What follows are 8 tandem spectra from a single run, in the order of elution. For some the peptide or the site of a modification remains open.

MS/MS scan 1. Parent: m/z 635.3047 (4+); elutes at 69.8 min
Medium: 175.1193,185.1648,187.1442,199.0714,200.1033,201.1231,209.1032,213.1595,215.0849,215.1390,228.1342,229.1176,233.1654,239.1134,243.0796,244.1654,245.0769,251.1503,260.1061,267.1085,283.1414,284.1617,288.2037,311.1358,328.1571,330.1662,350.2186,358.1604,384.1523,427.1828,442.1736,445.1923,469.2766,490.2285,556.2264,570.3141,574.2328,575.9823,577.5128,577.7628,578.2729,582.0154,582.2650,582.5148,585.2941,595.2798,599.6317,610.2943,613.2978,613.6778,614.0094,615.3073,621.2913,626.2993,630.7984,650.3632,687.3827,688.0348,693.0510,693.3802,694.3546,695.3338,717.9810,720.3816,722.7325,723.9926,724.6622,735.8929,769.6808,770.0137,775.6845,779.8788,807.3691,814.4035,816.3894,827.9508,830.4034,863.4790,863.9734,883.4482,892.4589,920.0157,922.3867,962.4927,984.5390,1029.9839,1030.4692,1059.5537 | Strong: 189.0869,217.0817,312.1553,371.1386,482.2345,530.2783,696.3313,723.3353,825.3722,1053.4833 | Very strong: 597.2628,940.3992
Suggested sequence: VLHEMMHTLGFLHEQC(+57.02)RQDR isolated at M+1
Chance of being right: 99%
Modifications: carbamidomethylation on C16
Molecular formula: C107H169N35O31S3
Intensity explained: 18%
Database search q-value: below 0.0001
What each peak is: y(1) 175.1193, y(9)++ 621.2913, y(11)++ 723.3353, y(12)++ 779.8788, y(13)++ 830.4034, y(14)+++ 599.6317, y(16)++ 1029.9839, y(18)+++ 775.6845, y(18)++++ 582.0154, b(2) 213.1595, b(3) 350.2186, b(5) 610.2943, b(8)++ 490.2285, a(2) 185.1648, prec-NH3++++ 630.7984, y(18)++++ isotope 582.2650, y(18)++++ 2nd isotope 582.5148

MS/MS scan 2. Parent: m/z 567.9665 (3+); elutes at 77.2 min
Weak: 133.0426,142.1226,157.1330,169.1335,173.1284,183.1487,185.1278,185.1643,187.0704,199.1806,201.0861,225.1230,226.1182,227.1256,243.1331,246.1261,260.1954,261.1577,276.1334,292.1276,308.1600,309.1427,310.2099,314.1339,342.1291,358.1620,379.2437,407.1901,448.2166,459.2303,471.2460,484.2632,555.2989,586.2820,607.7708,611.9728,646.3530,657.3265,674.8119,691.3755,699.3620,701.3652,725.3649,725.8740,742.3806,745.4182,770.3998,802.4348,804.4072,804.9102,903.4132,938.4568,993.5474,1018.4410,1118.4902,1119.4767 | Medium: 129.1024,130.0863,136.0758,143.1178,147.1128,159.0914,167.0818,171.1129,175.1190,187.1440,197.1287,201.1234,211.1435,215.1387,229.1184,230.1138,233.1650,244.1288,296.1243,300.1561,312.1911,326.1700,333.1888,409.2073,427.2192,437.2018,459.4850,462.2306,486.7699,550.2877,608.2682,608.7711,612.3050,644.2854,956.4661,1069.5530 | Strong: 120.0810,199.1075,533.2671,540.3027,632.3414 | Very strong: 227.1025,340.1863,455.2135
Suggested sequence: ADLADKGDLGLVAEASR isolated at M+1
Chance of being right: 99%
Modifications: none
Molecular formula: C71H121N21O27
Intensity explained: 16%
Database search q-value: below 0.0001
What each peak is: y(1) 175.1190, y(3) 333.1888, y(4) 462.2306, y(5) 533.2671, y(6) 632.3414, y(7) 745.4182, y(8) 802.4348, y(14)++ 701.3652, b(2) 187.0704, b(3) 300.1561, b(10) 956.4661, b(11) 1069.5530, y(6)-NH3++ 308.1600, b(10)-H2O 938.4568

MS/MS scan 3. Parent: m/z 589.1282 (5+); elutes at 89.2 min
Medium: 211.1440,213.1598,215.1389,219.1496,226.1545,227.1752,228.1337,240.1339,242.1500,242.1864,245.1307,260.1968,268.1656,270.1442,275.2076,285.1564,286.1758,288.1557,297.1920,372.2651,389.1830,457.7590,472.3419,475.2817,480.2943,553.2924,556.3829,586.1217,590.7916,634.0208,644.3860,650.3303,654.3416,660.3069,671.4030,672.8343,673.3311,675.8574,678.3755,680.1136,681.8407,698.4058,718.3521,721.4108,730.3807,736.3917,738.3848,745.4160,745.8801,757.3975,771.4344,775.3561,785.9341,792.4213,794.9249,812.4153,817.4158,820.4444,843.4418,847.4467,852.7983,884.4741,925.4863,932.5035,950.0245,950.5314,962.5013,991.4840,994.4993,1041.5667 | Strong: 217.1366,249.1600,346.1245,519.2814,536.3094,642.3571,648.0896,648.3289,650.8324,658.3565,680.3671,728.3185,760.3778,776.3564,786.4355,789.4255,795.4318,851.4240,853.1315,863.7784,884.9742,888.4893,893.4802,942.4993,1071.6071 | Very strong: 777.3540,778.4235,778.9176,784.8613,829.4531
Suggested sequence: VGLNPAKDFVLQSEEIKPSDKGDVLIK isolated at M+2
Chance of being right: 99%
Modifications: none
Molecular formula: C132H219N33O42
Intensity explained: 27%
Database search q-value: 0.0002
What each peak is: y(2) 260.1968, y(4) 472.3419, y(6) 644.3860, y(10) 1071.6071, y(10)++ 536.3094, y(13)++ 721.4108, y(14)++ 785.9341, y(15)++ 829.4531, y(16)++ 893.4802, y(17)++ 950.0245, y(22)+++ 820.4444, y(23)+++ 852.7983, b(8) 795.4318, b(9) 942.4993, b(10) 1041.5667, y(16)-H2O++ 884.4741, y(16)-NH3++ 884.9742, b(9)-NH3 925.4863, a(3) 242.1864, int. GLN 285.1564, int. PAK 297.1920, int. SEE 346.1245, int. PAKDFV 658.3565, y(14)++ isotope 786.4355, y(23)+++ isotope 853.1315, y(17)++ isotope 950.5314

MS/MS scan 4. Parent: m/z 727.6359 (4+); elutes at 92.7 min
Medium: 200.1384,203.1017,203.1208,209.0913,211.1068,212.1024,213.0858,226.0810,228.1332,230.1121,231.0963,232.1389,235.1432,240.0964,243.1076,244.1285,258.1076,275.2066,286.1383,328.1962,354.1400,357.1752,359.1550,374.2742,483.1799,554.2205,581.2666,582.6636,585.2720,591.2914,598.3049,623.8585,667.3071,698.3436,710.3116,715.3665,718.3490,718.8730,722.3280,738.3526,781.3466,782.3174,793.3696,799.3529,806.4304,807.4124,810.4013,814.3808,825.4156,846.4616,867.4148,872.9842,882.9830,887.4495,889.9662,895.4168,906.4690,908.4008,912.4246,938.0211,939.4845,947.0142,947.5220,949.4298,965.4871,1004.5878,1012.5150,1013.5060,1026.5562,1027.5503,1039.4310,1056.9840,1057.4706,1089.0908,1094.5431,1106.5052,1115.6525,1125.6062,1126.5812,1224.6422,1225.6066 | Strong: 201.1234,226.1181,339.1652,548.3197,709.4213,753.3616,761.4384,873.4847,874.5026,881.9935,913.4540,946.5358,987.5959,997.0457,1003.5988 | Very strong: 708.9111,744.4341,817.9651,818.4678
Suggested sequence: EVQNQEAITEQFAGLDKGPATFGVVKK isolated at M+3
Chance of being right: 99%
Modifications: none
Molecular formula: C129H206N34O42
Intensity explained: 41%
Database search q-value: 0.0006
What each peak is: y(2) 275.2066, y(3) 374.2742, y(10) 1003.5988, y(12)++ 623.8585, y(14)++ 708.9111, y(15)++ 744.4341, y(16)++ 817.9651, y(17)++ 881.9935, y(19)++ 997.0457, y(21)++ 1089.0908, b(3) 357.1752, b(7) 799.3529, y(17)-H2O++ 872.9842, y(17)-NH3++ 873.4847, b(2)-H2O 211.1068, b(3)-H2O 339.1652, b(5)-H2O 581.2666, b(6)-H2O 710.3116, b(7)-H2O 781.3466, b(7)-NH3 782.3174, b(8)-NH3 895.4168, a(2) 201.1234, int. GPA 226.1181, int. GLD 286.1383, int. TEQ 359.1550, y(16)++ isotope 818.4678

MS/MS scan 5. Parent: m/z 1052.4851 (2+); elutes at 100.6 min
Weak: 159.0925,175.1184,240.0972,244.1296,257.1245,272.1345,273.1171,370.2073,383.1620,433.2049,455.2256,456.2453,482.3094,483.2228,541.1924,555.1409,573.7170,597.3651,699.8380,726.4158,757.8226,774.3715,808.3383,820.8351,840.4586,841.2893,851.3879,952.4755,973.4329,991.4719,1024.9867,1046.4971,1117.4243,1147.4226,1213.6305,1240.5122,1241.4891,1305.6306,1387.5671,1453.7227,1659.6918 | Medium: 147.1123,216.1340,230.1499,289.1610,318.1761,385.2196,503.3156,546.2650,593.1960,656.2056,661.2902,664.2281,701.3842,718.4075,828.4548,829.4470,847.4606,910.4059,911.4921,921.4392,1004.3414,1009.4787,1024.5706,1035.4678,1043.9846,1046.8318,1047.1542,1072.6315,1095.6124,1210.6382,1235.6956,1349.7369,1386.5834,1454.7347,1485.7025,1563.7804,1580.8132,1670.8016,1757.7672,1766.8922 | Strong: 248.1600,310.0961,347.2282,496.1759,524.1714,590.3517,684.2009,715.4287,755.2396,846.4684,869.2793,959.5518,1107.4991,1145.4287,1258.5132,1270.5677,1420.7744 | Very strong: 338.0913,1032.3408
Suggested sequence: C(+39.99)GHWC(+57.02)ANYIIQQSGVVTK
Chance of being right: 75%
Lower-ranked matches: another sequence or form (confidence 25%)
What each peak is: y(1) 147.1123, y(2) 248.1600, y(3) 347.2282, y(5) 503.3156, y(6) 590.3517, y(7) 718.4075, y(8) 846.4684, y(9) 959.5518, y(10) 1072.6315, y(11) 1235.6956, y(12) 1349.7369, y(13) 1420.7744, y(14) 1580.8132, y(15) 1766.8922, y(16)++ 952.4755, b(3) 338.0913, b(4) 524.1714, b(5) 684.2009, b(6) 755.2396, b(7) 869.2793, b(8) 1032.3408, b(9) 1145.4287, b(10) 1258.5132, b(11) 1386.5834, b(12)++ 757.8226, b(15) 1757.7672, y(2)-H2O 230.1499, y(7)-NH3 701.3842, y(8)-H2O 828.4548, y(8)-NH3 829.4470, y(14)-NH3 1563.7804, b(10)-H2O 1240.5122, b(10)-NH3 1241.4891, b(14)-H2O++ 820.8351, a(3) 310.0961, a(4) 496.1759, a(5) 656.2056, a(7) 841.2893, prec-NH3++ 1043.9846, int. SGV 244.1296, int. QQ 257.1245, int. QSG 273.1171, int. IQQ 370.2073, imm W 159.0925

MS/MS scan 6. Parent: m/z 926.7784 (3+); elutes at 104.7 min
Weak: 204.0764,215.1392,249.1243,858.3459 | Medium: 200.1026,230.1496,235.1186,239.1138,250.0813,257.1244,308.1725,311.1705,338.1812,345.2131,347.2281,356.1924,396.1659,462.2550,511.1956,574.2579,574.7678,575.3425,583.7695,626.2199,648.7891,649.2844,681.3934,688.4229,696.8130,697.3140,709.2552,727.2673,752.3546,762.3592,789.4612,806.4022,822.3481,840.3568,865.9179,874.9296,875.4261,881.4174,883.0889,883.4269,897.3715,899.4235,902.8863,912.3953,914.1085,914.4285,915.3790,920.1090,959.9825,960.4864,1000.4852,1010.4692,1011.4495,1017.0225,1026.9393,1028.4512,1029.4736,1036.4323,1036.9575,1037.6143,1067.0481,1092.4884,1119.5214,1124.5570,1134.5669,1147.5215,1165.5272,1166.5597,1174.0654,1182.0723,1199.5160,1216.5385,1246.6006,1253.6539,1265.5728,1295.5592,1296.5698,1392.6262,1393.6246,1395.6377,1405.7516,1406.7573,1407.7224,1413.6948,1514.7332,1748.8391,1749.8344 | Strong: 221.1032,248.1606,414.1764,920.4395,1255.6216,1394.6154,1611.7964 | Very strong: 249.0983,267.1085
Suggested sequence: EHFDDTIGIHPTC(+57.02)SETFTLLDVTK isolated at M+2
Chance of being right: 99%
Modifications: carbamidomethylation on C13
Molecular formula: C122H186N30O42S
Intensity explained: 64%
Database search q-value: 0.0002
What each peak is: y(2) 248.1606, y(3) 347.2281, y(4) 462.2550, y(5) 575.3425, y(6) 688.4229, y(7) 789.4612, y(11) 1253.6539, y(12) 1413.6948, y(13) 1514.7332, y(14) 1611.7964, y(14)++ 806.4022, y(15) 1748.8391, y(15)++ 874.9296, y(17)++ 959.9825, y(19)++ 1067.0481, y(20)++ 1124.5570, y(21)++ 1182.0723, y(22)++ 1255.6216, y(23)+++ 883.0889, b(2) 267.1085, b(3) 414.1764, b(7) 858.3459, b(8) 915.3790, b(9) 1028.4512, b(10) 1165.5272, y(2)-H2O 230.1496, y(15)-H2O++ 865.9179, y(22)-H2O++ 1246.6006, b(2)-H2O 249.0983, b(3)-H2O 396.1659, b(4)-H2O 511.1956, b(5)-H2O 626.2199, b(6)-H2O 727.2673, b(7)-H2O 840.3568, b(8)-H2O 897.3715, b(9)-H2O 1010.4692, b(10)-H2O 1147.5215, b(10)-H2O++ 574.2579, b(19)-H2O++ 1092.4884, a(2) 239.1138, prec-H2O+++ 920.1090, prec-NH3+++ 920.4395, int. TI 215.1392, int. HP 235.1186, int. TF 249.1243, int. GIH 308.1725, y(15)++ isotope 875.4261, y(23)+++ isotope 883.4269, y(17)++ isotope 960.4864, y(15) isotope 1749.8344

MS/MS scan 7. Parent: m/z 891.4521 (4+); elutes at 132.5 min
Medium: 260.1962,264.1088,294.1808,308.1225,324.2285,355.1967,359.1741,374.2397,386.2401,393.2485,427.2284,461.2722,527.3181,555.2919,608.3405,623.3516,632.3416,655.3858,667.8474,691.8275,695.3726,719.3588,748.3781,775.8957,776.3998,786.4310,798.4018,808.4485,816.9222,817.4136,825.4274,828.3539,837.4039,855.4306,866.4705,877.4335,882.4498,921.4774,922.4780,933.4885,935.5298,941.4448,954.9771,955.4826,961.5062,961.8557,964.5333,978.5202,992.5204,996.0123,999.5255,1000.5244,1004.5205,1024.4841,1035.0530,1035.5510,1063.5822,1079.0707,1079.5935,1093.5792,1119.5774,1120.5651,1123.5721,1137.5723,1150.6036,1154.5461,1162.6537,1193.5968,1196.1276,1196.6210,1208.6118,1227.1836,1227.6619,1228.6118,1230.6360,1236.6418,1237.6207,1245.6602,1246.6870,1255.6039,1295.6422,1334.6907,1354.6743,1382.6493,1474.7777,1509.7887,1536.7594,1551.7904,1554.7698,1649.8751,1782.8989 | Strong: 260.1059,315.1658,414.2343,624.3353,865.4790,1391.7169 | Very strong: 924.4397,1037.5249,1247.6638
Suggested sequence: SLNVLSNNEFHVPVVMQVYGSPLISNDNTVFK isolated at M+1
Chance of being right: 85%
Lower-ranked matches: SLNVLSNNEFHVPVVMQ(+0.98)VYGSPLISNDNTVFK (confidence 10%)
The 1 Da shift has two readings: isotope or deamidation.
Modifications: none
Molecular formula: C160H249N41O49S
Intensity explained: 53%
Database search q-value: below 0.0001
What each peak is for the leading candidate: y(2) 294.1808, y(3) 393.2485, y(5) 608.3405, y(7) 837.4039, y(8) 924.4397, y(9) 1037.5249, y(10) 1150.6036, y(11) 1247.6638, y(11)++ 624.3353, y(12) 1334.6907, y(12)++ 667.8474, y(13) 1391.7169, y(14) 1554.7698, b(3) 315.1658, b(4) 414.2343, b(5) 527.3181, b(11) 1255.6039, b(12) 1354.6743, b(14)++ 775.8957, b(15) 1649.8751, b(15)++ 825.4274, b(17)++ 954.9771, b(18)++ 1004.5205, y(11)-NH3 1230.6360, y(14)-H2O 1536.7594, b(15)-NH3++ 816.9222, b(16)-NH3++ 882.4498, b(18)-NH3++ 996.0123, a(4) 386.2401, int. MQ 260.1059, int. YGS 308.1225, int. PLI 324.2285, int. GSPL 355.1967, int. VMQ 359.1741, int. PVVMQ 555.2919, b(14)++ isotope 776.3998, b(17)++ isotope 955.4826

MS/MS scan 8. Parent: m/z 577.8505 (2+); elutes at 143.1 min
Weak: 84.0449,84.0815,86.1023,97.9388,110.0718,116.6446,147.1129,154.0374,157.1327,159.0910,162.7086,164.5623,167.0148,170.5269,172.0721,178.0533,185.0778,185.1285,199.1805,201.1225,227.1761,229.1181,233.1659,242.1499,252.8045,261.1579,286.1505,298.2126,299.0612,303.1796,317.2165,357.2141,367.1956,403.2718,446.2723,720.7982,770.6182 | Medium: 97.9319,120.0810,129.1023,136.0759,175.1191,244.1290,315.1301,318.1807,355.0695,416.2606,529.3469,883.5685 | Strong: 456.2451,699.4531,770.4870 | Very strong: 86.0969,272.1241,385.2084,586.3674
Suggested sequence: (+43.01)-DLLALGILQR
Chance of being right: 85%
Lower-ranked matches: another sequence or form (confidence 15%)
Modifications: carbamylation on the N-terminus
Molecular formula: C51H91N15O15
Intensity explained: 76%
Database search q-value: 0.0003
What each peak is: y(1) 175.1191, y(2) 303.1796, y(3) 416.2606, y(4) 529.3469, y(5) 586.3674, y(6) 699.4531, y(7) 770.4870, y(8) 883.5685, b(2) 272.1241, b(3) 385.2084, b(4) 456.2451, y(2)-NH3 286.1505, b(3)-H2O 367.1956, a(2) 244.1290, a(3) 357.2141, int. LA-CO 157.1327, int. LA 185.1285, int. LL-CO 199.1805, int. LL 227.1761, int. LQ 242.1499, int. LLA 298.2126, imm Q-NH3 84.0449, imm L/I 86.0969

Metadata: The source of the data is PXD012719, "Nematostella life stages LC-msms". Sampled organism(s): Nematostella vectensis. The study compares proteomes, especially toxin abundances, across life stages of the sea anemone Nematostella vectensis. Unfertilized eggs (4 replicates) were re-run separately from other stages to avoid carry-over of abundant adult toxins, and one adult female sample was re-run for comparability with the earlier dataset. Proteins were subjected to digestion with trypsin. Which instrument and fragmentation? Q Exactive and HCD.